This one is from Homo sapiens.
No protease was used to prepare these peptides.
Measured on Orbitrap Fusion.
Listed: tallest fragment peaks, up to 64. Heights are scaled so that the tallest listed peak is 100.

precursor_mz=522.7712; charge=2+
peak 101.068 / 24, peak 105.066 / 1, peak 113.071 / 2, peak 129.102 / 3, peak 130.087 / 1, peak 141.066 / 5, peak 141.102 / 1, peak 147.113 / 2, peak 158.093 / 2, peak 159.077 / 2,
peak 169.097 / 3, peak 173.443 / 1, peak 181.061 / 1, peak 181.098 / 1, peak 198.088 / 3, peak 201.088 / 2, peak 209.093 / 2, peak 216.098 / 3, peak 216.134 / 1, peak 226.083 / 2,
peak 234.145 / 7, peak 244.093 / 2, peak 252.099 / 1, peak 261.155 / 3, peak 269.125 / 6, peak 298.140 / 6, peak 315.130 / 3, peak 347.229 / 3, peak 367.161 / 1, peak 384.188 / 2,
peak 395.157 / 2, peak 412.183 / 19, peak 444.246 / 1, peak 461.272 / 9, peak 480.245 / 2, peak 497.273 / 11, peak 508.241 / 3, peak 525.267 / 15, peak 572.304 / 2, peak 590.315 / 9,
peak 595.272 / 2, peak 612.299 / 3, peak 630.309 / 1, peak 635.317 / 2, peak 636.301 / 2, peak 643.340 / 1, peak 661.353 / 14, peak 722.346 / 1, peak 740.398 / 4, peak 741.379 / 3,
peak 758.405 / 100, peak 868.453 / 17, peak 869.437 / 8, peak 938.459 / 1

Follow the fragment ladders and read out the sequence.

At charge 2+, a precursor m/z of 522.7712 gives a neutral mass of 1043.528 Da.

y series (read from the C-terminus; start 19.018, water plus a proton):
y1 147.113: +128.095 = K
y2 234.145: +87.032 = S
y3 347.229: +113.084 = L/I
y4 461.272: +114.043 = N
y5 590.315: +129.043 = E
y6 661.353: +71.038 = A
y7 758.405: +97.052 = P
From the final y ion to the full peptide (MH+): 286.13 = residues left unassigned

b ladder, starting at 1.007 for a proton, read from the N-terminus:
b2 159.077: +158.070 = a gap consistent with A + S, or G + T
b4 384.188: +225.111 = a gap consistent with P + Q

Given the precursor mass, the b ion at 159.077 and the y ion at 758.405 break bonds that are 128.06 apart: Q

These steps get as far as <gap 158.070>QPAENLSK, leaving the gaps open. Mass does not tell L from I, so L stands for either.

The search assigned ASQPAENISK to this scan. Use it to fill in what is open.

AS weighs 158.069, for the gap of 158.070.
Peptide mass: 1043.525 Da (calculated).

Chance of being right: 99%
What each peak is: 129.102 (y_1-H2O), 130.087 (y_1-NH3), 141.066 (b_2-H2O), 141.102 (internal PA-CO), 147.113 (y_1), 159.077 (b_2), 169.097 (internal PA), 198.088 (internal SQ-H2O), 201.088 (internal AE), 216.098 (internal SQ), 216.134 (y_2-H2O), 226.083 (internal EN-H2O), 234.145 (y_2), 244.093 (internal EN), 269.125 (b_3-H2O), 298.140 (internal PAE), 315.130 (internal AEN), 347.229 (y_3), 367.161 (b_4-NH3), 384.188 (b_4), 412.183 (internal PAEN), 444.246 (y_4-NH3), 461.272 (y_4), 525.267 (internal PAENI), 572.304 (y_5-H2O), 590.315 (y_5), 612.299 (internal PAENIS), 643.340 (y_6-H2O), 661.353 (y_6), 740.398 (y_7-H2O), 741.379 (y_7-NH3), 758.405 (y_7), 868.453 (y_8-H2O), 869.437 (y_8-NH3)